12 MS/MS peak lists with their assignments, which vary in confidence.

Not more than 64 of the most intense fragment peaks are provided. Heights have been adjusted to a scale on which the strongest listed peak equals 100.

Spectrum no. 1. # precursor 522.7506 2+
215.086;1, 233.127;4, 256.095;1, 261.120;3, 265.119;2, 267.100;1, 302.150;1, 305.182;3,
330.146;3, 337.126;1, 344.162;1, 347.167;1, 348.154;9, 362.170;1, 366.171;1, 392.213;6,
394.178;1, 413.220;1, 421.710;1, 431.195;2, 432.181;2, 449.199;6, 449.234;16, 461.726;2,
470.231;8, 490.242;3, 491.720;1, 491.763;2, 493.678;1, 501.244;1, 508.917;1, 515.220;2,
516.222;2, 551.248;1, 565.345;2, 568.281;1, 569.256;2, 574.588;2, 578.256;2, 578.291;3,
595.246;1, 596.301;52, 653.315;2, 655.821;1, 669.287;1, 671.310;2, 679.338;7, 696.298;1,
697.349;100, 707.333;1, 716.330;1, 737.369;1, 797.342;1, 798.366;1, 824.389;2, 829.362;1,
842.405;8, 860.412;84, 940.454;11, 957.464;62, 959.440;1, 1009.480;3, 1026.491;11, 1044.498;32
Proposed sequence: YPSTFGSGTK
How sure: fair
Next best: none in contention
Precursor neutral mass: 1043.487 Da
Matched peaks:
215.086;1 (none), 233.127;4 (a2), 256.095;1 (none), 261.120;3 (b2), 265.119;2 (none), 267.100;1 (none), 302.150;1 (none), 305.182;3 (y3),
330.146;3 (b3-H2O), 337.126;1 (none), 344.162;1 (none), 347.167;1 (none), 348.154;9 (b3), 362.170;1 (none), 366.171;1 (none), 392.213;6 (y4),
394.178;1 (none), 413.220;1 (none), 421.710;1 (none), 431.195;2 (b4-H2O), 432.181;2 (none), 449.199;6 (b4), 449.234;16 (y5), 461.726;2 (none),
470.231;8 (none), 490.242;3 (none), 491.720;1 (none), 491.763;2 (none), 493.678;1 (none), 501.244;1 (none), 508.917;1 (none), 515.220;2 (none),
516.222;2 (none), 551.248;1 (none), 565.345;2 (none), 568.281;1 (none), 569.256;2 (none), 574.588;2 (none), 578.256;2 (b5-H2O), 578.291;3 (y6-H2O),
595.246;1 (none), 596.301;52 (y6), 653.315;2 (none), 655.821;1 (none), 669.287;1 (none), 671.310;2 (none), 679.338;7 (y7-H2O), 696.298;1 (none),
697.349;100 (y7), 707.333;1 (none), 716.330;1 (none), 737.369;1 (none), 797.342;1 (b8), 798.366;1 (none), 824.389;2 (none), 829.362;1 (none),
842.405;8 (none), 860.412;84 (none), 940.454;11 (none), 957.464;62 (none), 959.440;1 (none), 1009.480;3 (none), 1026.491;11 (none), 1044.498;32 (p)

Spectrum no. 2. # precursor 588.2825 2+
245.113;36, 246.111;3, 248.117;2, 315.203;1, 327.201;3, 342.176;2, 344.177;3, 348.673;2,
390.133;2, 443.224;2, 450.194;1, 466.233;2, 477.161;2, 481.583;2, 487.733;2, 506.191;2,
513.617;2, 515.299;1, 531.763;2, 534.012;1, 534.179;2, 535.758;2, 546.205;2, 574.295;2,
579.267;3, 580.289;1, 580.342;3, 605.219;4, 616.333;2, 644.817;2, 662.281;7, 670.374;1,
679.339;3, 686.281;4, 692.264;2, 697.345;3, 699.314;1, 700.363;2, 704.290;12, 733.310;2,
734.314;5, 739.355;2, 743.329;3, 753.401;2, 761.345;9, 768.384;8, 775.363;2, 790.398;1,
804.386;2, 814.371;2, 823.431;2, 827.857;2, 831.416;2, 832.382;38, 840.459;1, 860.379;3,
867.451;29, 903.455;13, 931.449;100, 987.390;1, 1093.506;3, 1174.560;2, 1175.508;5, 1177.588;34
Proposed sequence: VKGDM[+15.9949]DVAVPE
How sure: tentative
Next best: none in contention
Precursor neutral mass: 1174.550 Da
Matched peaks:
245.113;36 (y2), 246.111;3 (none), 248.117;2 (none), 315.203;1 (none), 327.201;3 (none), 342.176;2 (none), 344.177;3 (y3), 348.673;2 (none),
390.133;2 (none), 443.224;2 (none), 450.194;1 (none), 466.233;2 (b9++), 477.161;2 (int(DM[+15.9949]DV)), 481.583;2 (none), 487.733;2 (none), 506.191;2 (none),
513.617;2 (none), 515.299;1 (none), 531.763;2 (none), 534.012;1 (none), 534.179;2 (none), 535.758;2 (none), 546.205;2 (none), 574.295;2 (none),
579.267;3 (p-H2O++), 580.289;1 (none), 580.342;3 (none), 605.219;4 (none), 616.333;2 (none), 644.817;2 (none), 662.281;7 (b6), 670.374;1 (none),
679.339;3 (none), 686.281;4 (none), 692.264;2 (none), 697.345;3 (b7-CH4SO), 699.314;1 (none), 700.363;2 (none), 704.290;12 (none), 733.310;2 (none),
734.314;5 (none), 739.355;2 (none), 743.329;3 (b7-H2O), 753.401;2 (none), 761.345;9 (b7), 768.384;8 (b8-CH4SO), 775.363;2 (none), 790.398;1 (none),
804.386;2 (a8), 814.371;2 (b8-H2O), 823.431;2 (none), 827.857;2 (none), 831.416;2 (none), 832.382;38 (b8), 840.459;1 (none), 860.379;3 (none),
867.451;29 (b9-CH4SO), 903.455;13 (a9), 931.449;100 (b9), 987.390;1 (none), 1093.506;3 (none), 1174.560;2 (none), 1175.508;5 (none), 1177.588;34 (none)

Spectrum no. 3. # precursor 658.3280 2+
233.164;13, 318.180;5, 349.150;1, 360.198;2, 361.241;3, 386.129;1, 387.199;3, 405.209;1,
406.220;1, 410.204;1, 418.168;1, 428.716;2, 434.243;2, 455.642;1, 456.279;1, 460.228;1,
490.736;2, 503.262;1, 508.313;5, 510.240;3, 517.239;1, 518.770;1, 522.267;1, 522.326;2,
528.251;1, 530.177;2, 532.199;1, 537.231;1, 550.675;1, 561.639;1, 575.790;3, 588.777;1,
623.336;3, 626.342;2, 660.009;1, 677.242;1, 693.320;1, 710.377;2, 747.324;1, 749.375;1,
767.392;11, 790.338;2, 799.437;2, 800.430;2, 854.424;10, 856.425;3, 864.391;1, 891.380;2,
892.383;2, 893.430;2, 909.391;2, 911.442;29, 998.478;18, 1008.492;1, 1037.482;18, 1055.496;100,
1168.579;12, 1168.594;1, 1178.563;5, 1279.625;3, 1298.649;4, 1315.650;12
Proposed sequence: FIGSGSGSDFTLK
How sure: fair
Next best: none in contention
Precursor neutral mass: 1314.641 Da
Matched peaks:
233.164;13 (a2), 318.180;5 (b3), 349.150;1 (none), 360.198;2 (none), 361.241;3 (y3), 386.129;1 (none), 387.199;3 (b4-H2O), 405.209;1 (b4),
406.220;1 (none), 410.204;1 (none), 418.168;1 (none), 428.716;2 (none), 434.243;2 (none), 455.642;1 (none), 456.279;1 (none), 460.228;1 (none),
490.736;2 (y10-H2O++), 503.262;1 (none), 508.313;5 (y4), 510.240;3 (none), 517.239;1 (none), 518.770;1 (none), 522.267;1 (none), 522.326;2 (none),
528.251;1 (y11++), 530.177;2 (none), 532.199;1 (none), 537.231;1 (none), 550.675;1 (none), 561.639;1 (none), 575.790;3 (y12-H2O++), 588.777;1 (none),
623.336;3 (y5), 626.342;2 (none), 660.009;1 (none), 677.242;1 (none), 693.320;1 (b8), 710.377;2 (y6), 747.324;1 (none), 749.375;1 (y7-H2O),
767.392;11 (y7), 790.338;2 (b9-H2O), 799.437;2 (none), 800.430;2 (none), 854.424;10 (y8), 856.425;3 (none), 864.391;1 (none), 891.380;2 (none),
892.383;2 (none), 893.430;2 (y9-H2O), 909.391;2 (none), 911.442;29 (y9), 998.478;18 (y10), 1008.492;1 (none), 1037.482;18 (y11-H2O), 1055.496;100 (y11),
1168.579;12 (y12), 1168.594;1 (none), 1178.563;5 (none), 1279.625;3 (none), 1298.649;4 (none), 1315.650;12 (p)

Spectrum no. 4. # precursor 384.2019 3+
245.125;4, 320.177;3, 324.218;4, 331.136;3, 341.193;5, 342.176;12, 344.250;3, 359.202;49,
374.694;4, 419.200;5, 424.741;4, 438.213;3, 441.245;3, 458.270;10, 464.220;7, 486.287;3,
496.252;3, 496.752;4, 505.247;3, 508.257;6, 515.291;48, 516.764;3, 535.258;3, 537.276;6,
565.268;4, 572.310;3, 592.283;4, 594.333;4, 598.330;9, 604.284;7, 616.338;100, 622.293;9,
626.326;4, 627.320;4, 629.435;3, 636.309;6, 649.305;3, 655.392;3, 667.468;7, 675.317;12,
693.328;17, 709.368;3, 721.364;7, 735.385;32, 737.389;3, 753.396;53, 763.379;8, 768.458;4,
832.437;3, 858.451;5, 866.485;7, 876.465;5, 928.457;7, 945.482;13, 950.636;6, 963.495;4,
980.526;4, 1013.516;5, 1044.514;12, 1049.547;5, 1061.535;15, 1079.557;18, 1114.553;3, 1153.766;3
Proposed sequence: no peptide assigned
Precursor neutral mass: 1149.584 Da

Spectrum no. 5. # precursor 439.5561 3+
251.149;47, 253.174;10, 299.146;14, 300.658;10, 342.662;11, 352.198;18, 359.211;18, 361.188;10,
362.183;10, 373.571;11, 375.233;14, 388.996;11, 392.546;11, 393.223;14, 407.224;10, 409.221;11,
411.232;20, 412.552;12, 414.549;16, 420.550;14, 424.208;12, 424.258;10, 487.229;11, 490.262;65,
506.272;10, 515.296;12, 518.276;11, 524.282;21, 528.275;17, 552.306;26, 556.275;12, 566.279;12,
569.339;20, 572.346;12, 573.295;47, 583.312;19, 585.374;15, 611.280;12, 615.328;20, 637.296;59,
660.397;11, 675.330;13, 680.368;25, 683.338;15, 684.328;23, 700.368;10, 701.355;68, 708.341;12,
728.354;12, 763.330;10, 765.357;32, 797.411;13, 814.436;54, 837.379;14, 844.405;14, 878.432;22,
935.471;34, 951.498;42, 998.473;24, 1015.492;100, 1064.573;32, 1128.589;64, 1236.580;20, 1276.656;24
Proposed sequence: STLHLQM[+15.9949]DSLR
How sure: fair
Next best: none in contention
Precursor neutral mass: 1315.646 Da
Matched peaks:
251.149;47 (none), 253.174;10 (none), 299.146;14 (none), 300.658;10 (none), 342.662;11 (none), 352.198;18 (int(TLH)), 359.211;18 (none), 361.188;10 (none),
362.183;10 (none), 373.571;11 (none), 375.233;14 (y3), 388.996;11 (none), 392.546;11 (none), 393.223;14 (none), 407.224;10 (none), 409.221;11 (none),
411.232;20 (none), 412.552;12 (none), 414.549;16 (none), 420.550;14 (none), 424.208;12 (none), 424.258;10 (none), 487.229;11 (none), 490.262;65 (y4),
506.272;10 (none), 515.296;12 (none), 518.276;11 (none), 524.282;21 (none), 528.275;17 (none), 552.306;26 (b5), 556.275;12 (y9-NH3++), 566.279;12 (none),
569.339;20 (none), 572.346;12 (none), 573.295;47 (y5-CH4SO), 583.312;19 (none), 585.374;15 (none), 611.280;12 (none), 615.328;20 (y10++), 637.296;59 (y5),
660.397;11 (none), 675.330;13 (none), 680.368;25 (b6), 683.338;15 (none), 684.328;23 (none), 700.368;10 (none), 701.355;68 (y6-CH4SO), 708.341;12 (none),
728.354;12 (none), 763.330;10 (none), 765.357;32 (y6), 797.411;13 (none), 814.436;54 (y7-CH4SO), 837.379;14 (none), 844.405;14 (none), 878.432;22 (y7),
935.471;34 (none), 951.498;42 (y8-CH4SO), 998.473;24 (y8-NH3), 1015.492;100 (y8), 1064.573;32 (none), 1128.589;64 (y9), 1236.580;20 (none), 1276.656;24 (none)

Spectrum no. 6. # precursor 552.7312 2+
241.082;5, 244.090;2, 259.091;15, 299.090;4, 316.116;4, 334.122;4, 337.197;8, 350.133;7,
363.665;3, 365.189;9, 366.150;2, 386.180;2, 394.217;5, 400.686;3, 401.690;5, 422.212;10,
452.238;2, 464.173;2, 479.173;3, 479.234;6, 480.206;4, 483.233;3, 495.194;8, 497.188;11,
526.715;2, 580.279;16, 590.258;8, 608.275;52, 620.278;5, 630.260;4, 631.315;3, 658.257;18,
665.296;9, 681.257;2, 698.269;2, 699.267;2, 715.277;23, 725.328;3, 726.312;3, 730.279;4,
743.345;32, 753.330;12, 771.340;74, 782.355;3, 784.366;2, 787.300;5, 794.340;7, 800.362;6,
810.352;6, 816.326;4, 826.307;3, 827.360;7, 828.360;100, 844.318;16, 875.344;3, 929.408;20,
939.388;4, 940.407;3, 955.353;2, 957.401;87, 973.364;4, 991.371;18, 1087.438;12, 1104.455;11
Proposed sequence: IGGHGGEYGEE
How sure: firm
Next best: none in contention
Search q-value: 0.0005
Precursor neutral mass: 1103.448 Da
Order not fixed by the main ion series: G2-H4
Matched peaks:
241.082;5 (none), 244.090;2 (int(GGE)), 259.091;15 (y2-H2O), 299.090;4 (none), 316.116;4 (y3-H2O), 334.122;4 (y3), 337.197;8 (a4), 350.133;7 (int(GEY)),
363.665;3 (none), 365.189;9 (b4), 366.150;2 (none), 386.180;2 (none), 394.217;5 (a5), 400.686;3 (none), 401.690;5 (none), 422.212;10 (b5),
452.238;2 (none), 464.173;2 (none), 479.173;3 (y4-H2O), 479.234;6 (b6), 480.206;4 (none), 483.233;3 (none), 495.194;8 (none), 497.188;11 (y4),
526.715;2 (none), 580.279;16 (a7), 590.258;8 (b7-H2O), 608.275;52 (b7), 620.278;5 (none), 630.260;4 (none), 631.315;3 (none), 658.257;18 (none),
665.296;9 (none), 681.257;2 (none), 698.269;2 (none), 699.267;2 (none), 715.277;23 (none), 725.328;3 (none), 726.312;3 (none), 730.279;4 (none),
743.345;32 (a8), 753.330;12 (b8-H2O), 771.340;74 (b8), 782.355;3 (none), 784.366;2 (none), 787.300;5 (none), 794.340;7 (none), 800.362;6 (a9),
810.352;6 (b9-H2O), 816.326;4 (none), 826.307;3 (none), 827.360;7 (none), 828.360;100 (b9), 844.318;16 (none), 875.344;3 (none), 929.408;20 (a10),
939.388;4 (b10-H2O), 940.407;3 (none), 955.353;2 (none), 957.401;87 (b10), 973.364;4 (y10-H2O), 991.371;18 (y10), 1087.438;12 (none), 1104.455;11 (p)

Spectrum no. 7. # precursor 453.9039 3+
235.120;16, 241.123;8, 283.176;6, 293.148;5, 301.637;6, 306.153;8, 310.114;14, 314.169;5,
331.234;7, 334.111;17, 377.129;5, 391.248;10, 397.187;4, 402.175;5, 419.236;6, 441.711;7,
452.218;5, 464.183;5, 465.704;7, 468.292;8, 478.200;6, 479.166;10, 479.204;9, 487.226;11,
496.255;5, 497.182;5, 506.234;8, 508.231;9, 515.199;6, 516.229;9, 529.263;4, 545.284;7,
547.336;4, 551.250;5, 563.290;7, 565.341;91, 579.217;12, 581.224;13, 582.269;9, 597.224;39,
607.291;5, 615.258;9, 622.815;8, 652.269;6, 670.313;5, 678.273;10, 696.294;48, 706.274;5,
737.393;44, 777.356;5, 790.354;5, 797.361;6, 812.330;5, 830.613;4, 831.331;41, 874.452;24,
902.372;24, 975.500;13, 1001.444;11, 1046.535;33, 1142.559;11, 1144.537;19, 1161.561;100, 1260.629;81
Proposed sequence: VVDATHGDPHALK
How sure: firm
Next best: none in contention
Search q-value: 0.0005
Taxon: Staphylococcus aureus
Precursor neutral mass: 1358.690 Da
Order not fixed by the main ion series: G7-D8, A11-K13
Matched peaks:
235.120;16 (int(PH)), 241.123;8 (none), 283.176;6 (y5++), 293.148;5 (none), 301.637;6 (none), 306.153;8 (int(PHA)), 310.114;14 (int(HGD)), 314.169;5 (b3),
331.234;7 (y3), 334.111;17 (none), 377.129;5 (none), 391.248;10 (none), 397.187;4 (none), 402.175;5 (none), 419.236;6 (int(PHAL)), 441.711;7 (none),
452.218;5 (none), 464.183;5 (none), 465.704;7 (none), 468.292;8 (y4), 478.200;6 (none), 479.166;10 (none), 479.204;9 (none), 487.226;11 (none),
496.255;5 (none), 497.182;5 (none), 506.234;8 (b10-H2O++), 508.231;9 (none), 515.199;6 (none), 516.229;9 (none), 529.263;4 (none), 545.284;7 (none),
547.336;4 (none), 551.250;5 (none), 563.290;7 (none), 565.341;91 (y5), 579.217;12 (none), 581.224;13 (none), 582.269;9 (none), 597.224;39 (none),
607.291;5 (none), 615.258;9 (none), 622.815;8 (none), 652.269;6 (none), 670.313;5 (none), 678.273;10 (none), 696.294;48 (none), 706.274;5 (none),
737.393;44 (y7), 777.356;5 (b8-H2O), 790.354;5 (none), 797.361;6 (none), 812.330;5 (none), 830.613;4 (none), 831.331;41 (none), 874.452;24 (y8),
902.372;24 (none), 975.500;13 (y9), 1001.444;11 (none), 1046.535;33 (y10), 1142.559;11 (none), 1144.537;19 (y11-NH3), 1161.561;100 (y11), 1260.629;81 (y12)

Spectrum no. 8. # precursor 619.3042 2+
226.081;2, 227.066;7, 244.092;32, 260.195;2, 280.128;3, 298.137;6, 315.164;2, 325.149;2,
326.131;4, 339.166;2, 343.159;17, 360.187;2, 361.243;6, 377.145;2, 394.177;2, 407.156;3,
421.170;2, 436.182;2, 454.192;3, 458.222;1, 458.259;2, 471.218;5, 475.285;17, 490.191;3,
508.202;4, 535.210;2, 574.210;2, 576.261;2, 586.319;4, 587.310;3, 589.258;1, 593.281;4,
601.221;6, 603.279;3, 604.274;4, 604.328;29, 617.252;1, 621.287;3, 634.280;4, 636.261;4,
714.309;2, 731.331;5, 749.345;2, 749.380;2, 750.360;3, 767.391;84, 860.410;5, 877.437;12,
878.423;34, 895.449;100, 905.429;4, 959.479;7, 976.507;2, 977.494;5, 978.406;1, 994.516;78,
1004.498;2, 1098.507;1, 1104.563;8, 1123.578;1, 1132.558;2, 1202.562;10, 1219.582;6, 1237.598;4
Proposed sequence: QDGGLYTLSLGN
How sure: tentative
Next best: none in contention
Precursor neutral mass: 1236.594 Da
Matched peaks:
226.081;2 (b2-H2O), 227.066;7 (b2-NH3), 244.092;32 (b2), 260.195;2 (none), 280.128;3 (none), 298.137;6 (none), 315.164;2 (none), 325.149;2 (none),
326.131;4 (none), 339.166;2 (none), 343.159;17 (int(DGGL)), 360.187;2 (none), 361.243;6 (none), 377.145;2 (none), 394.177;2 (none), 407.156;3 (none),
421.170;2 (none), 436.182;2 (none), 454.192;3 (b5-NH3), 458.222;1 (none), 458.259;2 (none), 471.218;5 (b5), 475.285;17 (none), 490.191;3 (none),
508.202;4 (none), 535.210;2 (none), 574.210;2 (none), 576.261;2 (none), 586.319;4 (y6-H2O), 587.310;3 (none), 589.258;1 (none), 593.281;4 (none),
601.221;6 (none), 603.279;3 (none), 604.274;4 (none), 604.328;29 (y6), 617.252;1 (b6-NH3), 621.287;3 (none), 634.280;4 (b6), 636.261;4 (none),
714.309;2 (none), 731.331;5 (none), 749.345;2 (none), 749.380;2 (y7-H2O), 750.360;3 (y7-NH3), 767.391;84 (y7), 860.410;5 (none), 877.437;12 (none),
878.423;34 (none), 895.449;100 (none), 905.429;4 (none), 959.479;7 (none), 976.507;2 (y10-H2O), 977.494;5 (y10-NH3), 978.406;1 (none), 994.516;78 (y10),
1004.498;2 (none), 1098.507;1 (none), 1104.563;8 (none), 1123.578;1 (none), 1132.558;2 (none), 1202.562;10 (none), 1219.582;6 (none), 1237.598;4 (p)

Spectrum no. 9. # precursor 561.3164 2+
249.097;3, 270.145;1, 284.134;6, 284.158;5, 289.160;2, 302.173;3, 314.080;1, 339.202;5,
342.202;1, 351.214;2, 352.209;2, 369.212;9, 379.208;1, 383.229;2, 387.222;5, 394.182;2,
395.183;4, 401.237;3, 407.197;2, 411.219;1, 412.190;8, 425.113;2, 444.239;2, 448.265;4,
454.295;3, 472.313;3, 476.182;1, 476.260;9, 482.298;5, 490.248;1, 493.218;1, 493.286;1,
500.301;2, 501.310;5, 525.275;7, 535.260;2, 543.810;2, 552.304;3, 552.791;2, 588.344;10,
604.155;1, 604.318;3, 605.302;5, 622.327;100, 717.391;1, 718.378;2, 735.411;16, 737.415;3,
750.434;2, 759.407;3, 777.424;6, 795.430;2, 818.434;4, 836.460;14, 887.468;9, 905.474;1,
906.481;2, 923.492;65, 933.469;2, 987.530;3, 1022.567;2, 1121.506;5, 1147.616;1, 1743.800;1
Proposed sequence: VVSTLPIQHQ
How sure: firm
Next best: none in contention
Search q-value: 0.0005
Precursor neutral mass: 1120.618 Da
Order not fixed by the main ion series: H9-Q10
Matched peaks:
249.097;3 (none), 270.145;1 (none), 284.134;6 (y2), 284.158;5 (none), 289.160;2 (none), 302.173;3 (none), 314.080;1 (none), 339.202;5 (int(PIQ)),
342.202;1 (none), 351.214;2 (none), 352.209;2 (none), 369.212;9 (b4-H2O), 379.208;1 (int(IQH)), 383.229;2 (none), 387.222;5 (b4), 394.182;2 (y3-H2O),
395.183;4 (none), 401.237;3 (int(VSTL)), 407.197;2 (none), 411.219;1 (none), 412.190;8 (y3), 425.113;2 (none), 444.239;2 (none), 448.265;4 (none),
454.295;3 (none), 472.313;3 (a5), 476.182;1 (none), 476.260;9 (int(PIQH)), 482.298;5 (b5-H2O), 490.248;1 (none), 493.218;1 (none), 493.286;1 (none),
500.301;2 (b5), 501.310;5 (none), 525.275;7 (y4), 535.260;2 (none), 543.810;2 (none), 552.304;3 (p-H2O++), 552.791;2 (none), 588.344;10 (none),
604.155;1 (none), 604.318;3 (none), 605.302;5 (y5-NH3), 622.327;100 (y5), 717.391;1 (none), 718.378;2 (y6-NH3), 735.411;16 (y6), 737.415;3 (none),
750.434;2 (none), 759.407;3 (none), 777.424;6 (none), 795.430;2 (none), 818.434;4 (none), 836.460;14 (y7), 887.468;9 (none), 905.474;1 (y8-H2O),
906.481;2 (none), 923.492;65 (y8), 933.469;2 (none), 987.530;3 (none), 1022.567;2 (y9), 1121.506;5 (none), 1147.616;1 (none), 1743.800;1 (none)

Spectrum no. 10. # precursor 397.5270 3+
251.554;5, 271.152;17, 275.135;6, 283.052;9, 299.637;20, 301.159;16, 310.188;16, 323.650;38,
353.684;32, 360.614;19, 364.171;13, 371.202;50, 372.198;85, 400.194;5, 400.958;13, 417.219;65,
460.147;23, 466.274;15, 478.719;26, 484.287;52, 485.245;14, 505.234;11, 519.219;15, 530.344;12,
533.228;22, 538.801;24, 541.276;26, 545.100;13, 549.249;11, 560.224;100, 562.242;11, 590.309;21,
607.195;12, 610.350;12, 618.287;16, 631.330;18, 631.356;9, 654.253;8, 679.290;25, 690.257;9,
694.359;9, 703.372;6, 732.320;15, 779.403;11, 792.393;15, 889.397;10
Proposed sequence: RNEC[+57.0215]FLSHK
How sure: firm
Next best: none in contention
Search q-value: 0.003
Taxon: Bos taurus
Precursor neutral mass: 1189.559 Da
Order not fixed by the main ion series: R1-N2, S7-K9
Matched peaks:
251.554;5 (none), 271.152;17 (b2), 275.135;6 (none), 283.052;9 (none), 299.637;20 (none), 301.159;16 (none), 310.188;16 (none), 323.650;38 (none),
353.684;32 (none), 360.614;19 (none), 364.171;13 (none), 371.202;50 (y3), 372.198;85 (a3), 400.194;5 (b3), 400.958;13 (none), 417.219;65 (none),
460.147;23 (none), 466.274;15 (y4-H2O), 478.719;26 (none), 484.287;52 (y4), 485.245;14 (none), 505.234;11 (none), 519.219;15 (none), 530.344;12 (none),
533.228;22 (none), 538.801;24 (none), 541.276;26 (none), 545.100;13 (none), 549.249;11 (none), 560.224;100 (b4), 562.242;11 (none), 590.309;21 (none),
607.195;12 (none), 610.350;12 (none), 618.287;16 (none), 631.330;18 (none), 631.356;9 (y5), 654.253;8 (none), 679.290;25 (none), 690.257;9 (none),
694.359;9 (none), 703.372;6 (none), 732.320;15 (none), 779.403;11 (none), 792.393;15 (none), 889.397;10 (b7-H2O)

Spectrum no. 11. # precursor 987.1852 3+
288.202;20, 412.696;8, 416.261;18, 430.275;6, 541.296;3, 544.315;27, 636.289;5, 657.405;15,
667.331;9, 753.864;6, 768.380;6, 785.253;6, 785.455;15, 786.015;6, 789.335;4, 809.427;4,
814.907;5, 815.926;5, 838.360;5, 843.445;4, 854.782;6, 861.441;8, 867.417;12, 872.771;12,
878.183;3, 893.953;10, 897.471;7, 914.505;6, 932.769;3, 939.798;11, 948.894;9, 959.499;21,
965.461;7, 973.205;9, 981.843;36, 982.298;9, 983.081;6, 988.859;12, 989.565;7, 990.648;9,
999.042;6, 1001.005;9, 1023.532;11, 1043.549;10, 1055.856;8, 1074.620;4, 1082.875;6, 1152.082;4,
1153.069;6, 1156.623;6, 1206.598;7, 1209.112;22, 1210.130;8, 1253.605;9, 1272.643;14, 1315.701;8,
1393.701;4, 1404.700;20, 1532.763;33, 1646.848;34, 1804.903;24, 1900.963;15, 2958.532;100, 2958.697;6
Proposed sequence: GRYC[+57.0215]VQLSQIQAQISALEEQLQQIR
How sure: firm
Next best: none in contention
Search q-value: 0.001
Taxon: Homo sapiens
Precursor neutral mass: 2958.534 Da
Order not fixed by the main ion series: G1-V5, Q6-Q11, I14-A16, I24-R25
Matched peaks:
288.202;20 (y2), 412.696;8 (none), 416.261;18 (y3), 430.275;6 (none), 541.296;3 (none), 544.315;27 (y4), 636.289;5 (b5), 657.405;15 (y5),
667.331;9 (b11++), 753.864;6 (none), 768.380;6 (none), 785.253;6 (none), 785.455;15 (y6), 786.015;6 (none), 789.335;4 (none), 809.427;4 (none),
814.907;5 (b14-NH3++), 815.926;5 (none), 838.360;5 (none), 843.445;4 (none), 854.782;6 (none), 861.441;8 (none), 867.417;12 (none), 872.771;12 (none),
878.183;3 (none), 893.953;10 (b16-NH3++), 897.471;7 (y7-NH3), 914.505;6 (y7), 932.769;3 (none), 939.798;11 (none), 948.894;9 (none), 959.499;21 (none),
965.461;7 (none), 973.205;9 (none), 981.843;36 (none), 982.298;9 (none), 983.081;6 (none), 988.859;12 (none), 989.565;7 (none), 990.648;9 (none),
999.042;6 (none), 1001.005;9 (none), 1023.532;11 (b18++), 1043.549;10 (y8), 1055.856;8 (none), 1074.620;4 (none), 1082.875;6 (none), 1152.082;4 (b20++),
1153.069;6 (none), 1156.623;6 (y9), 1206.598;7 (none), 1209.112;22 (none), 1210.130;8 (none), 1253.605;9 (none), 1272.643;14 (b22++), 1315.701;8 (none),
1393.701;4 (none), 1404.700;20 (b12), 1532.763;33 (b13), 1646.848;34 (none), 1804.903;24 (none), 1900.963;15 (none), 2958.532;100 (none), 2958.697;6 (none)

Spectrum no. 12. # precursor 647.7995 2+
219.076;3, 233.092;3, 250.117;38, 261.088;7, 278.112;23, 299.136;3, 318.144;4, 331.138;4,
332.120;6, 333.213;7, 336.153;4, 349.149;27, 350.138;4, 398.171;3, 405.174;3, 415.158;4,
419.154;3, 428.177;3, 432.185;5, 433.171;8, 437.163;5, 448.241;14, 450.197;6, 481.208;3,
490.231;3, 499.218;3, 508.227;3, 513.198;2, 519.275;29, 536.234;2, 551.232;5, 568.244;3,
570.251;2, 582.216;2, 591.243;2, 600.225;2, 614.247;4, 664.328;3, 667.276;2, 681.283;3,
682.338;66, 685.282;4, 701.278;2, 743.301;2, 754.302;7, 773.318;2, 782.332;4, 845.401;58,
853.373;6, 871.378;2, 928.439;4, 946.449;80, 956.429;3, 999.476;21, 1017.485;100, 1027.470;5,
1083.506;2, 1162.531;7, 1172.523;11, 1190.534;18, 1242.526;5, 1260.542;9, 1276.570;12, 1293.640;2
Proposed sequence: NYATYYADSVK
How sure: firm
Next best: none in contention
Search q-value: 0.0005
Precursor neutral mass: 1293.584 Da
Order not fixed by the main ion series: N1-Y2, S9-K11
Matched peaks:
219.076;3 (none), 233.092;3 (none), 250.117;38 (a2), 261.088;7 (b2-NH3), 278.112;23 (b2), 299.136;3 (none), 318.144;4 (int(YAT-H2O)), 331.138;4 (b3-H2O),
332.120;6 (b3-NH3), 333.213;7 (y3), 336.153;4 (int(YAT)), 349.149;27 (b3), 350.138;4 (none), 398.171;3 (int(YYA)), 405.174;3 (none), 415.158;4 (none),
419.154;3 (none), 428.177;3 (int(TYY)), 432.185;5 (b4-H2O), 433.171;8 (b4-NH3), 437.163;5 (int(YADS)), 448.241;14 (y4), 450.197;6 (b4), 481.208;3 (none),
490.231;3 (none), 499.218;3 (int(YATY)), 508.227;3 (none), 513.198;2 (int(YYAD)), 519.275;29 (y5), 536.234;2 (none), 551.232;5 (none), 568.244;3 (none),
570.251;2 (none), 582.216;2 (none), 591.243;2 (none), 600.225;2 (none), 614.247;4 (none), 664.328;3 (y6-H2O), 667.276;2 (none), 681.283;3 (none),
682.338;66 (y6), 685.282;4 (none), 701.278;2 (none), 743.301;2 (none), 754.302;7 (none), 773.318;2 (none), 782.332;4 (none), 845.401;58 (y7),
853.373;6 (none), 871.378;2 (none), 928.439;4 (y8-H2O), 946.449;80 (y8), 956.429;3 (none), 999.476;21 (y9-H2O), 1017.485;100 (y9), 1027.470;5 (none),
1083.506;2 (none), 1162.531;7 (y10-H2O), 1172.523;11 (none), 1190.534;18 (none), 1242.526;5 (none), 1260.542;9 (none), 1276.570;12 (none), 1293.640;2 (none)

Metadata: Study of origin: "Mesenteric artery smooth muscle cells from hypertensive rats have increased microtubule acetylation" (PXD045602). Taxonomy: Rattus norvegicus. Digest: trypsin. MS instrument: timsTOF Pro. Processing: isotope clusters collapsed and converted to charge 1; other peaks left as measured.